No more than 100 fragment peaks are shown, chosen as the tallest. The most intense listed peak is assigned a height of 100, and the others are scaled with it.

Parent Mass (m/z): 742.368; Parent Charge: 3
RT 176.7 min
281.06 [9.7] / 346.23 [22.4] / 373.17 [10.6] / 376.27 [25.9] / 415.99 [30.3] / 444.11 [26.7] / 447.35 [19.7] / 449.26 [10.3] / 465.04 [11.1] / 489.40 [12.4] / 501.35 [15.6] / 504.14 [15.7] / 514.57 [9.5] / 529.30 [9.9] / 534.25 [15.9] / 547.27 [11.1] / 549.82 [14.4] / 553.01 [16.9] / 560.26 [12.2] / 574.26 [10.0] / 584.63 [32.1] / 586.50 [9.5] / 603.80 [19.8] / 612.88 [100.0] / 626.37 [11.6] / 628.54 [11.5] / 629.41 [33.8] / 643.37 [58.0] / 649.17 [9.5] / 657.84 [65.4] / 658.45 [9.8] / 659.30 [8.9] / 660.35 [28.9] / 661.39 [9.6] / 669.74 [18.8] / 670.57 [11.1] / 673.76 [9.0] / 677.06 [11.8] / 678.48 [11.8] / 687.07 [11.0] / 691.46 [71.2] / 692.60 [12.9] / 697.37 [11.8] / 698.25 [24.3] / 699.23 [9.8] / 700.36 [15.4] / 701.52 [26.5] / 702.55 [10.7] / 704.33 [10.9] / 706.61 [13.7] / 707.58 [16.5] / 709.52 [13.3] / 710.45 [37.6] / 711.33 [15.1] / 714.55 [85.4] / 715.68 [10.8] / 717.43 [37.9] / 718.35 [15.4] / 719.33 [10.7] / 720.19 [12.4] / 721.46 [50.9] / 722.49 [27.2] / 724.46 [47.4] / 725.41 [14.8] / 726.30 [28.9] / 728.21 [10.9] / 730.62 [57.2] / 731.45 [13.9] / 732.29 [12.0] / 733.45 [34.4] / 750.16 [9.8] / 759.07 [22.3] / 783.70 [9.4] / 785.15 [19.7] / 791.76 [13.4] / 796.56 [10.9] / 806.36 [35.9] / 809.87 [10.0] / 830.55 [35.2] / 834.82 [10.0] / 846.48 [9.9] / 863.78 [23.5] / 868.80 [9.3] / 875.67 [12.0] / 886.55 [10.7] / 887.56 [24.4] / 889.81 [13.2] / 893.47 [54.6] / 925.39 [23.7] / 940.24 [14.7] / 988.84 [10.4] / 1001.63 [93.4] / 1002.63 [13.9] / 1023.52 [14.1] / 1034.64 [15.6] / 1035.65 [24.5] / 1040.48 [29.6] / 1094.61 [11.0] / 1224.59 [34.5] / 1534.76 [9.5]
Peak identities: 346.23 y4, 691.46 y7 +PFT, 806.36 y8 +D, 893.47 y9 +S, 1040.48 y10 +F, 1224.59 y12 +PS, 612.88 y12++, 783.70 y16++, 547.27 b3 +(+229.16)-GQ(+0.98)M, 660.35 b4 +L, 717.43 b5 +G, 830.55 b6 +L, 415.99 b6++, 887.56 b7 +G, 1001.63 b8 +N, 710.45 b12++, 1534.76 b13 +D, 1023.52 y10-NH3, 529.30 b3-H2O, 643.37 b4-NH3, 700.36 b5-NH3, 584.63 b10-H2O++, 657.84 b11-H2O++, 701.52 b12-H2O++, 759.07 b13-H2O++, 447.35 y5 or y9++, 661.39 b4 iso1, 692.60 y7 iso1, 718.35 b5 iso1, 1002.63 b8 iso1
Peptide call: (+229.16)-GQ(+0.98)MLGLGNPSFSDPFTGGGR
Posterior probability: 95%
Calculated monoisotopic mass: 2224.0786 Da
Matched intensity: 45%
Backbone bonds with an ion: 11 of 19
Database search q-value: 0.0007
From protein: Phospholipase A-2-activating protein (PLAA, Q9Y263)
Position in protein: 457-476
Taxon: Homo sapiens

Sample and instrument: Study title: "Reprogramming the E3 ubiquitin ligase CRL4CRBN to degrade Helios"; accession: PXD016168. Taxonomy: Homo sapiens. Sample conditions: run type: fraction series; strain: Jurkat; material: cells; health: T-cell acute lymphoblastic leukemia cell line; time: 4 hours; tmt channels: vehicle (DMSO) x3, ALV1 1 µM, ALV2 1 µM; fraction: 10. Proteolysis: trypsin. MS2 spectra: CID, acquired on Orbitrap Fusion Lumos. Fragment masses are of low resolution, good to about 0.5 m/z.